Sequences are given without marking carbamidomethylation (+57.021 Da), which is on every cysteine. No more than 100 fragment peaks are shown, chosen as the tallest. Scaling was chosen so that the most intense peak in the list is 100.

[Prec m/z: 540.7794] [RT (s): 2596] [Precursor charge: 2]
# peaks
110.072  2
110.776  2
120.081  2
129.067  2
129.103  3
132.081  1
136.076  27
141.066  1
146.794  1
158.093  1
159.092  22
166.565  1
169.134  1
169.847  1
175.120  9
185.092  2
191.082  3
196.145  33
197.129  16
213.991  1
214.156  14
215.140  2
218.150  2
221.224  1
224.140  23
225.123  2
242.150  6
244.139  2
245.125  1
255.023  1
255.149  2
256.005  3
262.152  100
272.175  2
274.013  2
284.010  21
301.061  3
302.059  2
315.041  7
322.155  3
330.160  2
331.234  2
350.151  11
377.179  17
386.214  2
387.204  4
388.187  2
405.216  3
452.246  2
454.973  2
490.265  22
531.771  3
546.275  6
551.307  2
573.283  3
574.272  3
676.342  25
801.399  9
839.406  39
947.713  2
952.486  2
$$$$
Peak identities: 175.120 y1 +R | 262.152 y2 +S | 377.179 y3 +D | 490.265 y4 +I | 676.342 y5 +W | 839.406 y6 +Y | 952.486 y7 +L | 242.150 b2 +QL | 405.216 b3 +Y | 158.093 y1-NH3 | 244.139 y2-H2O | 245.125 y2-NH3 | 330.160 y5-NH3²⁺ | 224.140 b2-H2O | 225.123 b2-NH3 | 387.204 b3-H2O | 388.187 b3-NH3 | 573.283 b4-H2O | 574.272 b4-NH3 | 801.399 b6-H2O | 214.156 a2 | 531.771 precursor-H2O²⁺ | 322.155 internal YW-CO | 350.151 internal YW | 136.076 imm Y | 159.092 imm W
Ranking: {"QLYWIDSR": "very strong, 99%"}
Modified residues: none
Chemical formula: C50H73N13O14
Explained intensity: 72%
Bond coverage: 7 of 7
Source protein: Low-density lipoprotein receptor-related protein 6 (LRP6, O75581)
Organism: Homo sapiens
Neutral mass: 1079.544 Da

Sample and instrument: The analysed material came from Homo sapiens. Digestion of the proteins employed trypsin. Precursors were fragmented using HCD.